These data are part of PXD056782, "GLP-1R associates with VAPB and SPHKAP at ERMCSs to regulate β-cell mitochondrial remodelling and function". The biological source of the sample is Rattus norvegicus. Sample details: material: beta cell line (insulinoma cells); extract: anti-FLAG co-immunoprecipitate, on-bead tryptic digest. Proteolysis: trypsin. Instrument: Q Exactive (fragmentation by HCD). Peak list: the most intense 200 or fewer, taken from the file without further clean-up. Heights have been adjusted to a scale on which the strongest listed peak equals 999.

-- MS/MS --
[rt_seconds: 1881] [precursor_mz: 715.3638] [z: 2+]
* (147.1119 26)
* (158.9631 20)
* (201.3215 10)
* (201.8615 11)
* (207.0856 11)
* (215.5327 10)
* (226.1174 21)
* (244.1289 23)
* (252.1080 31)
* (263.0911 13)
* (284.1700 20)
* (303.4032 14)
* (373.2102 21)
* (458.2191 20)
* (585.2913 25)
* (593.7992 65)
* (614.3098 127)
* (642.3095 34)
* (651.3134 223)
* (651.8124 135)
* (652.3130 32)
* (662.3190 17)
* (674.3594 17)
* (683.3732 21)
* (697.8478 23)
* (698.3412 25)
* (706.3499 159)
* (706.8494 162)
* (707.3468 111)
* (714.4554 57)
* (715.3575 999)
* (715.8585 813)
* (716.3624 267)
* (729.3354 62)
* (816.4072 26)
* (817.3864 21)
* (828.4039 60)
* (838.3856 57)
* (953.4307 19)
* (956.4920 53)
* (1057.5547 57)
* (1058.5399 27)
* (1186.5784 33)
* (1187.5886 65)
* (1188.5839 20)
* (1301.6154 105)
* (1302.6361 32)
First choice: not identified